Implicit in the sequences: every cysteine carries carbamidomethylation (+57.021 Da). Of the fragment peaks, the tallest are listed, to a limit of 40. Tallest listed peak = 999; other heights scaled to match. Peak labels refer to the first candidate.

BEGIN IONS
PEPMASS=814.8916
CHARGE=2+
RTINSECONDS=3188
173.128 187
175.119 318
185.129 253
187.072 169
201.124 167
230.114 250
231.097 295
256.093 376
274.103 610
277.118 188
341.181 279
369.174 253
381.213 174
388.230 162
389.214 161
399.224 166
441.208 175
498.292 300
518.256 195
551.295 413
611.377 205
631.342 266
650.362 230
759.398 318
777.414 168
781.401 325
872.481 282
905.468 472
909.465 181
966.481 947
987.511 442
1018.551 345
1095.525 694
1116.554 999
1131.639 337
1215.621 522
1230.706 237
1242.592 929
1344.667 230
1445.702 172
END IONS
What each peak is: 175.119 -> y1 | 388.230 -> y3 | 551.295 -> y4 | 650.362 -> y5 | 781.401 -> y6 | 909.465 -> y7 | 966.481 -> y8 | 1095.525 -> y9 | 1242.592 -> y10 | 187.072 -> b2 | 274.103 -> b3 | 256.093 -> b3-H2O | 369.174 -> b4-H2O | 173.128 -> int SI-CO | 201.124 -> int SI | 277.118 -> int FE
Interpretation: ADSIFEGQMVYNVR (99%)
Modified residues: none; Formula: C71H109N19O23S; Error: +1.4 ppm; Matched intensity: 46%; Bonds covered: 11 of 13; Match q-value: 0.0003; Taxon: Psylliodes chrysocephalus; Precursor neutral mass: 1627.769 Da; Stretches of unproven order: A1-D2, N12-V13
Looks chimeric with: LATEVEDLQLEVDR, 2+, precursor 815.42. Ions: 185.129 -> b2 | 389.214 -> y3 | 518.256 -> y4 | 631.342 -> y5 | 759.398 -> y6 | 872.481 -> y7 | 987.511 -> y8 | 1116.554 -> y9 | 1215.621 -> y10 | 1344.667 -> y11 | 1445.702 -> y12

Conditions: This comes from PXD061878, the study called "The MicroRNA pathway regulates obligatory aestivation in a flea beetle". In terms of species, the sample is from Psylliodes chrysocephalus. Experimental condition: material: whole body, adult females (pool of 4). Proteolysis was carried out with trypsin. Instrument: Q Exactive; fragmentation: HCD.